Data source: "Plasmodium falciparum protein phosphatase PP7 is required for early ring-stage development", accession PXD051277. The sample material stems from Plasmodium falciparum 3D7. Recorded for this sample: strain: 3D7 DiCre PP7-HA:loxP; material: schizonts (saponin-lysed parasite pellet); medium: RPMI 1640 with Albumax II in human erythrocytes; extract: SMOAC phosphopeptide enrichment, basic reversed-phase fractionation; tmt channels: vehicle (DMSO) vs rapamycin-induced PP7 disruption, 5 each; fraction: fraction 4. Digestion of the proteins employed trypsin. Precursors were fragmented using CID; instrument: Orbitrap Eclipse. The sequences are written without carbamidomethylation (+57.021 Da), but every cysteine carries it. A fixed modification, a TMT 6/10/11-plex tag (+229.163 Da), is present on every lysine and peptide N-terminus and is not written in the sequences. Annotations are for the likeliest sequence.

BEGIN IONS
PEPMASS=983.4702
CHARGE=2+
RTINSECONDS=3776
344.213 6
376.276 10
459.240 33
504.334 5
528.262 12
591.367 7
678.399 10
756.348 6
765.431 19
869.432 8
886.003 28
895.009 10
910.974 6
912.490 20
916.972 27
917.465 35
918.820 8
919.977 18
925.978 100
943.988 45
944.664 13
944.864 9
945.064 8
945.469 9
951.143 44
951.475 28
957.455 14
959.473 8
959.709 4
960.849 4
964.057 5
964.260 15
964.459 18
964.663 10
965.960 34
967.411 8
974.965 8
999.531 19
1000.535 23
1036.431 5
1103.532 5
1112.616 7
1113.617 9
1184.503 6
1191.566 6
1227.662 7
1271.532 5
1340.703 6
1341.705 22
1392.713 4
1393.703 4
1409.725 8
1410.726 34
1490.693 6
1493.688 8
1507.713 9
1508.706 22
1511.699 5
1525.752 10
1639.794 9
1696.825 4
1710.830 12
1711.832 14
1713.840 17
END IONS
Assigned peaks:
376.276	y1
504.334	y2
591.367	y3
678.399	y4
765.431	y5
999.531	y7
1112.616	y8
1340.703	y10
1507.713	y11
344.213	b1
459.240	b2
967.411	b6
1409.725	y11-H3PO4
528.262	b3-H3PO4
756.348	b5-H3PO4
869.432	b6-H3PO4
1036.431	b7-H2O
1103.532	b8-H3PO4
974.965	prec-NH3++
1000.535	y7 M+1
1113.617	y8 M+1
Best match: NDS(ph)NNLSFSSSQK, almost certain
Molecular formula: C73[13C]8H131N20[15N]2O32P
Backbone bonds with an ion: 10 of 12
Taxon: Plasmodium falciparum
Measured neutral mass: 1964.926 Da